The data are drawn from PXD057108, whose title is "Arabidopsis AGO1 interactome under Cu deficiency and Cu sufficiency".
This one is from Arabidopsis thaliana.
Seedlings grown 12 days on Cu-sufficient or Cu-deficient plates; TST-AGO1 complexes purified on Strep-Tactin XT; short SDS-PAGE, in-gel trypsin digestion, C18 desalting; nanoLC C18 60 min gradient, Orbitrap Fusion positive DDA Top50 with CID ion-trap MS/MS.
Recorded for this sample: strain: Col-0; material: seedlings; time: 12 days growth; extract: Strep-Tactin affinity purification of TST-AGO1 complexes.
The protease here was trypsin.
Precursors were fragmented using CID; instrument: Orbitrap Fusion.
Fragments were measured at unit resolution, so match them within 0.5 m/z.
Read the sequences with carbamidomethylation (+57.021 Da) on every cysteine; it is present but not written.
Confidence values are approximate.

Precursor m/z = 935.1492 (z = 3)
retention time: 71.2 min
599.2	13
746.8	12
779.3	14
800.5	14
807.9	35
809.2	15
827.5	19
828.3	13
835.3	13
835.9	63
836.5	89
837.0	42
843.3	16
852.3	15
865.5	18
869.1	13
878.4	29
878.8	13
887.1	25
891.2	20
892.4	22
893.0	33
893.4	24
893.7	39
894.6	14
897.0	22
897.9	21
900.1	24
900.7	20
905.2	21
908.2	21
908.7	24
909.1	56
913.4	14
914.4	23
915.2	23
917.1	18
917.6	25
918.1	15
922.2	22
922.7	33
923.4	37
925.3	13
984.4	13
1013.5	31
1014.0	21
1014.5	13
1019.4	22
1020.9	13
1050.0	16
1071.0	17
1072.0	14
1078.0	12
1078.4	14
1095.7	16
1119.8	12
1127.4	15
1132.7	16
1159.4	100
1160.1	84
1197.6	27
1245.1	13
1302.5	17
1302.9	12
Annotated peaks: 807.9: y15 2+, 835.9: y16 2+ +G, 892.4: y17 2+ +I, 1159.4: y22 2+, 835.3: b8, 1019.4: b10 +IA, 1132.7: b11 +I, 925.3: b19 2+
Best candidate: VTDGIYEGIAIGGDVFPGSTLSDHILR picked at isotope +1, unlikely, 30% / anything else, likely, 70%
Measured neutral mass: 2802.426 Da (M+1 peak)